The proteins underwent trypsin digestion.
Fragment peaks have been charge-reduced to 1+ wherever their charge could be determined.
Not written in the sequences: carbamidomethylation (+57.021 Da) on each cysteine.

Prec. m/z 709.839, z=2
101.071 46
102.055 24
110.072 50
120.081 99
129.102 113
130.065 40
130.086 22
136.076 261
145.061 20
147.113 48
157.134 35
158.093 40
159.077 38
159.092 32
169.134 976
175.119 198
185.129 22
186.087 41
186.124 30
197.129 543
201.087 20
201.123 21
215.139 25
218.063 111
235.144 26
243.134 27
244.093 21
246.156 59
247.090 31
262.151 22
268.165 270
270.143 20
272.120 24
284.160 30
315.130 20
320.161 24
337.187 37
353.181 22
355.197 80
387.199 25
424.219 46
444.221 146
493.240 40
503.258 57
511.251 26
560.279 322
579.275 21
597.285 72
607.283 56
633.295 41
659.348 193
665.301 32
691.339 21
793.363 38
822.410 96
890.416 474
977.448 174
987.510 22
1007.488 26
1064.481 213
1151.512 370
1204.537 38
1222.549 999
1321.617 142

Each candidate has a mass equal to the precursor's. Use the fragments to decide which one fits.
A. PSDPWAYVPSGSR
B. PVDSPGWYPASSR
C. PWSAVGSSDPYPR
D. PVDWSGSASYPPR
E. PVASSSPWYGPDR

PVASSSPWYGPDR, labeled E.

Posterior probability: 0.99
Matched peaks: 175.12: y1, 387.20: y3, 444.22: y4, 607.28: y5, 793.36: y6, 890.42: y7, 977.45: y8, 1064.48: y9, 1151.51: y10, 1222.55: y11, 1321.62: y12, 197.13: b2, 268.17: b3, 355.20: b4, 158.09: y1-17, 1204.54: y11-18, 337.19: b4-18, 424.22: b5-18, 511.25: b6-18, 169.13: a2, 159.08: int(AS), 136.08: Y immonium, 159.09: W immonium